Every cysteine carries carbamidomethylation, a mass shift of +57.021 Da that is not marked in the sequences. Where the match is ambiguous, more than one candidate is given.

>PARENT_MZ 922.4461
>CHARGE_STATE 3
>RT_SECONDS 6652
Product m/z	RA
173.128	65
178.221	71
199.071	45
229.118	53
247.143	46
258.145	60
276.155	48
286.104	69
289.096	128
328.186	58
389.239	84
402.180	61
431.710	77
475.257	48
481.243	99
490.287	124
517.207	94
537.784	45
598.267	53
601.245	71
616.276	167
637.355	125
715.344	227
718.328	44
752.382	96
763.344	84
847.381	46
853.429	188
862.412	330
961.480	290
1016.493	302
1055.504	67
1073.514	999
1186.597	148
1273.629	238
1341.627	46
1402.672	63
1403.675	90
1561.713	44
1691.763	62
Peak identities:
- y2, 276.155
- y3, 389.239
- y4, 490.287
- y5, 637.355
- y6, 752.382
- y7, 853.429
- y8, 1016.493
- y9, 1073.514
- y10, 1186.597
- y11, 1273.629
- y12, 1402.672
- y15, 1691.763
- b3, 289.096
- b4, 402.180
- b5, 517.207
- b6, 616.276
- b7, 715.344
- b8, 862.412
- b9, 961.480
- y2-H2O, 258.145
- y9-H2O, 1055.504
- b6-H2O, 598.267
- b15-H2O, 1561.713
- internal-LD, 229.118
- internal-VF, 247.143
- internal-LDV, 328.186
- internal-FVID, 475.257
- y12 isotope, 1403.675
Sequence: CGALDVVFVIDSSESIGYTN(deam)FTLEK (99%)
Modified residues: deamidation on N20
Molecular formula: C123H189N27O43S
Monoisotopic mass: 2764.3153 Da
Share of listed intensity explained: 85%
Bonds covered: 19 of 24
Observed mass: 2764.316 Da

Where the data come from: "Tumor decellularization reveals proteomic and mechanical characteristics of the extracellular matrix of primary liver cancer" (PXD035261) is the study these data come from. The biological source of the sample is Homo sapiens. Enzymatic digestion was performed using trypsin. Recorded with HCD fragmentation (instrument: Orbitrap Fusion Lumos).